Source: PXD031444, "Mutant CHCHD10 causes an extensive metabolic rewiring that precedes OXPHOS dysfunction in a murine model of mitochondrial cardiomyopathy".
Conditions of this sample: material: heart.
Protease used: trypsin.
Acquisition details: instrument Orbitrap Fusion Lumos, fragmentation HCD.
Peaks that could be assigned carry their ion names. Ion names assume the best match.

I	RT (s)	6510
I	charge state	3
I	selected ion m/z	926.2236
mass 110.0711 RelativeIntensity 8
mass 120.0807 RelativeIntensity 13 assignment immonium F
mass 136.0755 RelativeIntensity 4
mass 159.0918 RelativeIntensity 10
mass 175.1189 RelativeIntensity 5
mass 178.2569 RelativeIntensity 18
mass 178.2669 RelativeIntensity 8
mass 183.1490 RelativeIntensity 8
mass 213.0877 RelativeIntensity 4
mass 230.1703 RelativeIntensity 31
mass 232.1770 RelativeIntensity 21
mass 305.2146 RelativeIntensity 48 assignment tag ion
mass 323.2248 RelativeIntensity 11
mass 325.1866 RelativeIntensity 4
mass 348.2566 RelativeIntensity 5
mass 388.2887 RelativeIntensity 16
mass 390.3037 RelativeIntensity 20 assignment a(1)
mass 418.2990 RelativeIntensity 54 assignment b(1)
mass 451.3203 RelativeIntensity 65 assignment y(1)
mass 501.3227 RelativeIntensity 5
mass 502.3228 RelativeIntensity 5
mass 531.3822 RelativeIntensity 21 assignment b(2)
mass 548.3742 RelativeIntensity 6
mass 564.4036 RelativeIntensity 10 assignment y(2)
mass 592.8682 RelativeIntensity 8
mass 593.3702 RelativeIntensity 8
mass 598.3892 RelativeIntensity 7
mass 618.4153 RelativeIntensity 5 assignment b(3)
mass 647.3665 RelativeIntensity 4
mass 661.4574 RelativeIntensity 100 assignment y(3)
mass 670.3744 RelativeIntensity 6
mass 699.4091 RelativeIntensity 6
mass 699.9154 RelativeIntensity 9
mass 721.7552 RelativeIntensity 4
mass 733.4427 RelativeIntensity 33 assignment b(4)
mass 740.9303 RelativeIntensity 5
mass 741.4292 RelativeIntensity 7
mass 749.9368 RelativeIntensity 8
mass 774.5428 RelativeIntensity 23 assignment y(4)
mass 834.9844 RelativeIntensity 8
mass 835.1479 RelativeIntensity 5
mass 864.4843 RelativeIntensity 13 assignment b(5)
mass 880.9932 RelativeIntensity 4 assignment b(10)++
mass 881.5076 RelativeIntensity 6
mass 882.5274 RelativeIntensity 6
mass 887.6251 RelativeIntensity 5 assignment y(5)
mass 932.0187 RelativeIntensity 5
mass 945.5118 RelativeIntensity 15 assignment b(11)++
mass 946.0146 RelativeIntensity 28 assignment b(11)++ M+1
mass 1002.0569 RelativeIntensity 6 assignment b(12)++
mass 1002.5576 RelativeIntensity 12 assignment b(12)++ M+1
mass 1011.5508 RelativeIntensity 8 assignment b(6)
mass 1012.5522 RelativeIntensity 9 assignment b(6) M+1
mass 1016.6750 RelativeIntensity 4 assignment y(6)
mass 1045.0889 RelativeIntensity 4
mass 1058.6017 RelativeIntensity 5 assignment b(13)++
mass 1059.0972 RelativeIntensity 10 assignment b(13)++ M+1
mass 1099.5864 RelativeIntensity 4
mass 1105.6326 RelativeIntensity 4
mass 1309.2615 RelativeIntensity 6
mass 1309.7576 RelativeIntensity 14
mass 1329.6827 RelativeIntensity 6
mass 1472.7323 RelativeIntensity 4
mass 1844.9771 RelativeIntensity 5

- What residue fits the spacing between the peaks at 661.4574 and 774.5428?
  Gap of 113.0854 observed, consistent with residue mass 113.0841 for leucine or isoleucine (L/I).

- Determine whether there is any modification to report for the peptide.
  Yes. On the peptide: a TMTpro tag on the N-terminus, a TMTpro tag on K10 and a TMTpro tag on K16.

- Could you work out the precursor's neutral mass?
  First m/z − 1.00728, then × 3: 2775.649 Da.

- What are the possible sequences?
  #1 (tmtpro)-ILSDMFSTEK(tmtpro)EILPLK(tmtpro)	highly likely, 90%